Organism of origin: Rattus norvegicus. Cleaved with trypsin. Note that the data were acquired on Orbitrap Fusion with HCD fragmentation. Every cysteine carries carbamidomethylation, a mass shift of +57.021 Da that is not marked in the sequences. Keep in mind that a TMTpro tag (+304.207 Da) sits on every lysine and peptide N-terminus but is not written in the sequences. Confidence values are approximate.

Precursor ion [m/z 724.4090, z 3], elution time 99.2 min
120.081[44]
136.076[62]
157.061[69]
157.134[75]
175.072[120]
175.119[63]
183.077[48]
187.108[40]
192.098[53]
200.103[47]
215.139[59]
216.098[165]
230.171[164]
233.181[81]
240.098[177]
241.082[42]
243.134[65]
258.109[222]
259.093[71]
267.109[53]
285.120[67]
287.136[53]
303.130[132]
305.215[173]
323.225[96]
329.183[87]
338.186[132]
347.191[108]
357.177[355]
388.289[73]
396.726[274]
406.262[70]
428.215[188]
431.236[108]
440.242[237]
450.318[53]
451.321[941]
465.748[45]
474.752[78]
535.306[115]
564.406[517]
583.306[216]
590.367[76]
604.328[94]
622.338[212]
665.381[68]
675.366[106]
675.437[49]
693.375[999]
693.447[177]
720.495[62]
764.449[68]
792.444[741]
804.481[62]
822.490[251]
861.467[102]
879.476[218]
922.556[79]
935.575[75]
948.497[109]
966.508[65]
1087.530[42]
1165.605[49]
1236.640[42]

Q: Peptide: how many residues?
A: Its length is 15 residues.

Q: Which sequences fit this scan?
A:
1. TESAVSSQAAIEELK: secure

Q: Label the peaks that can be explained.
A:
b4: 693.375
y1: 451.321
b5: 792.444
y2: 564.406
y4: 822.490
b6: 879.476
b3: 622.338
y3: 693.447
tag ion: 305.215
SQ internal: 216.098
SSQ internal: 303.130
SS internal: 175.072
b2: 535.306
b7-H2O: 948.497
b4-H2O: 675.366
b6-H2O: 861.467
b3-H2O: 604.328
y5: 935.575
EE internal: 259.093
b1: 406.262
SS-H2O internal: 157.061
a4: 665.381
a5: 764.449
SSQ-H2O internal: 285.120
IE internal: 243.134
b7: 966.508
y4-H2O: 804.481
IE-CO internal: 215.139
SQA internal: 287.136
b9: 1165.605
y3-H2O: 675.437
QA internal: 200.103
EE-H2O internal: 241.082
b10: 1236.640
VS internal: 187.108

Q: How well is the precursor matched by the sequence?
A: Taking 724.4066 as the calculated m/z, the error equals +3.4 ppm.

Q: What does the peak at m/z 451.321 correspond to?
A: The peak at m/z 451.321 comes from y1, that is, the last residue (K), charge 1+.